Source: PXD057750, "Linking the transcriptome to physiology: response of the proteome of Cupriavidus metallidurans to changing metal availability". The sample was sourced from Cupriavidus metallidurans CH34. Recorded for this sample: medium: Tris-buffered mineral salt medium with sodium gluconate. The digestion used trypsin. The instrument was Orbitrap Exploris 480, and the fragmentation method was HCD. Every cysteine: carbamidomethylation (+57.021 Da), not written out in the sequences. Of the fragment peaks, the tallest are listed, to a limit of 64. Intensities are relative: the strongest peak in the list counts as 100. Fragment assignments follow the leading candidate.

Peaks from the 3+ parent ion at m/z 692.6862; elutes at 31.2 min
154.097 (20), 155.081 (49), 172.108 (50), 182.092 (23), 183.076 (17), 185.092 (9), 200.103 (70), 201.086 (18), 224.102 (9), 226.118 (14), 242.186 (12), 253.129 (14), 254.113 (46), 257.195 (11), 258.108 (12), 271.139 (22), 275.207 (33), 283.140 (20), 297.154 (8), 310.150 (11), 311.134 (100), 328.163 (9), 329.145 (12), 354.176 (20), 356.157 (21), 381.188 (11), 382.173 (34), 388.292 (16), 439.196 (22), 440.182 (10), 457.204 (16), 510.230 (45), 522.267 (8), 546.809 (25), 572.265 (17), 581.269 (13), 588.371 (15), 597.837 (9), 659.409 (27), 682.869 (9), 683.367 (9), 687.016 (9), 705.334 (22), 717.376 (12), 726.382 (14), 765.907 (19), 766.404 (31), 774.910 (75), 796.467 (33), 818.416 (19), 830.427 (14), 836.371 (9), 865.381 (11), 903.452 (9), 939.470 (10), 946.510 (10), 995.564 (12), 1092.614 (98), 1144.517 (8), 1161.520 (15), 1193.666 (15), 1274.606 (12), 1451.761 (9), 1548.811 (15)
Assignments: 275.207 y2, 388.292 y3, 588.371 y5, 659.409 y6, 796.467 y7, 995.564 y9, 1092.614 y10, 546.809 y10^2, 1193.666 y11, 682.869 y13^2, 1451.761 y14, 726.382 y14^2, 1548.811 y15, 774.910 y15^2, 903.452 y18^2, 200.103 b2, 271.139 b3, 328.163 b4, 257.195 y2-18, 717.376 y14-18^2, 765.907 y15-18^2, 830.427 y16-18^2, 182.092 b2-18, 183.076 b2-17, 253.129 b3-18, 254.113 b3-17, 310.150 b4-18, 311.134 b4-17, 381.188 b5-18, 382.173 b5-17, 510.230 b6-18, 865.381 b10-18, 836.371 b18-17^2, 172.108 a2, 687.016 precursor-17^3, 185.092 int. PS, 201.086 int. AE, 242.186 int. IK, 258.108 int. GAE, 297.154 int. PAQ, 329.145 int. AGAE, 356.157 int. PSGN, 457.204 int. PSGNT, 683.367 y13^2 iso1, 766.404 y15-18^2 iso1
Ranking: {"QAAGAEPSGNTPAQHAAEIKK": "confident"}
Elemental formula: C87H142N28O31
Monoisotopic mass: 2075.0396 Da
Intensity explained: 78%
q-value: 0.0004
Source protein: Extra-cytoplasmic Solute Receptor protein (bug, Q1LR19)
Specificity: one end was not made by the enzyme